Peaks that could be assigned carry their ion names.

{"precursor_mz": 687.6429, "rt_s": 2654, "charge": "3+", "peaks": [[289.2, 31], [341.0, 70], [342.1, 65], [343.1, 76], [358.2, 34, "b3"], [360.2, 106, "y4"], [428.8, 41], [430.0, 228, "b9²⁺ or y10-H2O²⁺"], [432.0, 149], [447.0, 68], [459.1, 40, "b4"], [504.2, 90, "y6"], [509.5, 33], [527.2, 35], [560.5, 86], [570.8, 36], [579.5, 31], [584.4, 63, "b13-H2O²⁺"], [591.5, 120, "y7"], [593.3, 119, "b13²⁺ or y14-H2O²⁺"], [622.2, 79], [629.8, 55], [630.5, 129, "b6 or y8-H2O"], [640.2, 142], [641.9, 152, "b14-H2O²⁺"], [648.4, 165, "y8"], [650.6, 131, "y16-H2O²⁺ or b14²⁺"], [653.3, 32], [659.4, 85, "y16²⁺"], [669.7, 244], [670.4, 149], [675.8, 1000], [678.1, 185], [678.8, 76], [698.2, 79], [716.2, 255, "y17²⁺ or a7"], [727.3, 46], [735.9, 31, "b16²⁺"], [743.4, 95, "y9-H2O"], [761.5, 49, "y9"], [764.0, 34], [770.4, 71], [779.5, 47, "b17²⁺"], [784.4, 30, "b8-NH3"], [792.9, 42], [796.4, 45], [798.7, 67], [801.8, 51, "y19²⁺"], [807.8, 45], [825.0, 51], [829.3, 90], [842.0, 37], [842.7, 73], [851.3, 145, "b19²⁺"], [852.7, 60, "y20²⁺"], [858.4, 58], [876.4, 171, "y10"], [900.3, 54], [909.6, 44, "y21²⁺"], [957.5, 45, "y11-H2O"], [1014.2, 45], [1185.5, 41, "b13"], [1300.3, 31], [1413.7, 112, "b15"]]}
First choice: GWNTGNNGGGNGVDLGSGSGGAR 0.99
Modified residues: none | Calculated monoisotopic mass: 2059.9056 Da | Bonds covered: 10 of 22 | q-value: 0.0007 | Measured neutral mass: 2059.907 Da | Residues whose order the peaks leave open: G1-W2, G5-N7, G8-V13, G18-S19, G20-R23

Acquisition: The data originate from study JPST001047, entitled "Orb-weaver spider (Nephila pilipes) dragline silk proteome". Source species: Nephila pilipes. Digestion protease: trypsin. Measured on LTQ Orbitrap. Fragment tolerance: 0.5 m/z.